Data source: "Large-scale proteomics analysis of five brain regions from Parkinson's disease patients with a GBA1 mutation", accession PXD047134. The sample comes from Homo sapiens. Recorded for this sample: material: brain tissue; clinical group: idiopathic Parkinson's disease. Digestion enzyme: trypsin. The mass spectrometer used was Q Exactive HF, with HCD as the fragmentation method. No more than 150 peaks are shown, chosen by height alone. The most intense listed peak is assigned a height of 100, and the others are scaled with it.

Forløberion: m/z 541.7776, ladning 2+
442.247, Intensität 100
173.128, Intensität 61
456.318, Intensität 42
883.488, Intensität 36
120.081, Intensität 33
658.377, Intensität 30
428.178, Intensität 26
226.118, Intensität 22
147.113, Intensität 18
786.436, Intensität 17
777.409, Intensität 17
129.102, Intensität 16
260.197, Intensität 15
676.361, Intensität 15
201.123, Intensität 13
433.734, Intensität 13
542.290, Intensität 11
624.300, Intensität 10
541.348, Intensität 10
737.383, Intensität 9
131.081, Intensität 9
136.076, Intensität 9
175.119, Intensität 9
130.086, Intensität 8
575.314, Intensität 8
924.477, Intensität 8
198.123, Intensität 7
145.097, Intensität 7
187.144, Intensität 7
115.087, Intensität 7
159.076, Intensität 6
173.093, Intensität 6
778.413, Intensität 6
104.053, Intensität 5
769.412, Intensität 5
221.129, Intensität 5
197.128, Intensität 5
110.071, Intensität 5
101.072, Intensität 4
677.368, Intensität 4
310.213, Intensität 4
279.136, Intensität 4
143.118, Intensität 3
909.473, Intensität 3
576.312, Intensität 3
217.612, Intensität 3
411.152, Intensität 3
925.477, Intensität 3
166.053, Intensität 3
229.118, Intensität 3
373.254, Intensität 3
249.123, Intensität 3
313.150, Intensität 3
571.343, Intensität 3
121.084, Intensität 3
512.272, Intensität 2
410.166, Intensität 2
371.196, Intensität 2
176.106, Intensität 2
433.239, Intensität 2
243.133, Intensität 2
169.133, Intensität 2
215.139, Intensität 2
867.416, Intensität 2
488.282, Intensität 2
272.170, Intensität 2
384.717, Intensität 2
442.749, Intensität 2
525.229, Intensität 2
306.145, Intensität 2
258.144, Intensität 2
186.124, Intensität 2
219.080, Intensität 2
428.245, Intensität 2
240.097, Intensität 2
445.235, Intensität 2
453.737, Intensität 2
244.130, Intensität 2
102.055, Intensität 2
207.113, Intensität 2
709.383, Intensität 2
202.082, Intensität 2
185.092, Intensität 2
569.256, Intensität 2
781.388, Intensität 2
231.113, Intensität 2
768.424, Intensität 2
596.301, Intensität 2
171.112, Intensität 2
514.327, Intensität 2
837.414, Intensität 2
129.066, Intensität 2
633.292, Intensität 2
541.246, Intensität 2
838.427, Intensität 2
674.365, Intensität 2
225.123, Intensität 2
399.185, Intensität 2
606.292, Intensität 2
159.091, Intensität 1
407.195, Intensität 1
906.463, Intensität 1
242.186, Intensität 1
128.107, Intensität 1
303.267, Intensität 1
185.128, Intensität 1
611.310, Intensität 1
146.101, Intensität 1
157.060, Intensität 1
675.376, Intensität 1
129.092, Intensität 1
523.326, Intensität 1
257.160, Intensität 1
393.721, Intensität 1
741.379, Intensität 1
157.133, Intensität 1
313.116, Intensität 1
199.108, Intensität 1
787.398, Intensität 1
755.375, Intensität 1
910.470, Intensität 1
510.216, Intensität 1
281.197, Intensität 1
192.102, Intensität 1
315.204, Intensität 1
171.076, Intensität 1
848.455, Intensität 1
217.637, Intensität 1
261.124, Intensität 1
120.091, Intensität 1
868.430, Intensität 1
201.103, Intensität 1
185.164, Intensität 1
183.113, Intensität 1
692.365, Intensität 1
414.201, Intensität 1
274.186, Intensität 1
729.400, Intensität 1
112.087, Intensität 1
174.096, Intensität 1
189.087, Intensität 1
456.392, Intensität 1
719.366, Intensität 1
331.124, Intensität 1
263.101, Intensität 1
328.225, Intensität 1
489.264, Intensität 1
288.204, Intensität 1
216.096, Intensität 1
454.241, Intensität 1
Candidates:
#1 SAFTTSDVVR (99%)
PTMs: none
Calculated mass: 1081.5404 Da
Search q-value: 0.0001
From protein: Metabotropic glutamate receptor 1 (GRM1, Q13255)
Position in protein: 848-857
Taxon: Homo sapiens
Residues whose order the peaks leave open: S1-A2
Peaks accounted for: immonium F (120.081); y(7) (777.409); y(6) (676.361); a(2) (131.081); y(1) (175.119); y(5) (575.314); y(8) (924.477); b(2) (159.076); y(7) M+1 (778.413); y(6) M+1 (677.368); y(5) M+1 (576.312); y(8) M+1 (925.477); y(3) (373.254); immonium F M+1 (121.084); y(4) (488.282); b(3) (306.145); y(8)-H2O++ (453.737); b(4) (407.195); y(8)-H2O (906.463); y(2)-NH3 (257.160); y(2) (274.186); immonium R-NH3 (112.087); y(8)-H2O++ M+1 (454.241)
Another precursor seems to contribute: SLPQSDPVLK, charge 2, m/z 542.31; its peaks: y(1) (147.113); b(2) (201.123); y(2) (260.197); y(4) (456.318); y(5) (571.343); y(6) (658.377); y(7) (786.436); y(8) (883.488)